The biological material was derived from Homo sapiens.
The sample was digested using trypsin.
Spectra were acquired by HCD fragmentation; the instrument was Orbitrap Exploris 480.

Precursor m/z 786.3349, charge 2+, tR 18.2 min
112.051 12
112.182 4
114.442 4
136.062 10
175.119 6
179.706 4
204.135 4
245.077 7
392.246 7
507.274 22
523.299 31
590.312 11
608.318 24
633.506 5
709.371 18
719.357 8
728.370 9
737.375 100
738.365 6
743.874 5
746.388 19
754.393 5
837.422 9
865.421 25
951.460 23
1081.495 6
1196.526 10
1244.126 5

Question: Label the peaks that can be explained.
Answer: 245.077 y2-NH3 | 392.246 b1 | 507.274 b2 | 590.312 b3-H2O | 608.318 b3 | 709.371 a4 | 719.357 b4-H2O | 737.375 b4 | 837.422 a5 | 865.421 b5 | 1081.495 b7 | 1196.526 b8

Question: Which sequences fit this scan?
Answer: (+304.21)-SDTEQSEDNNE 99%